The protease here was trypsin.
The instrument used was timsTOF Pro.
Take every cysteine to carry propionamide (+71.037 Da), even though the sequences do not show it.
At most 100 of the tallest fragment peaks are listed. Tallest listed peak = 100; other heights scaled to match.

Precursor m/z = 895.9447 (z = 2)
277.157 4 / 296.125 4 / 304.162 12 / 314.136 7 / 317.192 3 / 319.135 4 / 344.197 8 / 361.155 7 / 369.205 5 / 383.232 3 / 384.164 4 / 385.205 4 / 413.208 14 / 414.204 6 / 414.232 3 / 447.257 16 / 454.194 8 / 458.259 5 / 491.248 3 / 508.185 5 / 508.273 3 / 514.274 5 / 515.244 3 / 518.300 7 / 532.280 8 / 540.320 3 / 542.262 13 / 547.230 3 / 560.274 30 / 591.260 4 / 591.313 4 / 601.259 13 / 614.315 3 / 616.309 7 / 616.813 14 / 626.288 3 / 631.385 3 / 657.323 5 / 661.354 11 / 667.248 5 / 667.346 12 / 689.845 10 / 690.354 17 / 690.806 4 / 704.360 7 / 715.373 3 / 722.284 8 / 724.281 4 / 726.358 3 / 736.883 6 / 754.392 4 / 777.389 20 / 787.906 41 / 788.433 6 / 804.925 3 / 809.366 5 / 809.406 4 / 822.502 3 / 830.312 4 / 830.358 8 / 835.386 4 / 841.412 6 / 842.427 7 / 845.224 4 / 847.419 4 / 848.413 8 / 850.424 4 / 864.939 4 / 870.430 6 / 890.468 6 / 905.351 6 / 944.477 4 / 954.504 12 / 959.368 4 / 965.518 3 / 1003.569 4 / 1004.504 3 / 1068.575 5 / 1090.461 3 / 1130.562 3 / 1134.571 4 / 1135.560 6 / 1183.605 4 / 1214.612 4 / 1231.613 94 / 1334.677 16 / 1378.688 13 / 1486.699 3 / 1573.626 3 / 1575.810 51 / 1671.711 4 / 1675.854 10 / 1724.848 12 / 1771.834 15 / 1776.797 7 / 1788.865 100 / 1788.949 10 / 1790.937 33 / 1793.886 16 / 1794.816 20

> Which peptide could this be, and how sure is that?
1. DTPVFPSSLGEGEIQSK	high

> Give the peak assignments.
{"b3-18": 296.125, "b3": 314.136, "y3-18": 344.197, "b4": 413.208, "y4-17": 458.259, "a5": 532.280, "b5-18": 542.262, "b5": 560.274, "y12(2+)": 616.309, "b6": 657.323, "y6": 661.354, "y13(2+)": 689.845, "b7-18": 726.358, "y15(2+)": 787.906, "y8": 847.419, "b9": 944.477, "y11": 1134.571, "y12-17": 1214.612, "y12": 1231.613, "y13": 1378.688, "y16": 1675.854}

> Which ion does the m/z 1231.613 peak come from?
What appears at m/z 1231.613 is y12, namely the last 12 residues (PSSLGEGEIQSK), charge 1+.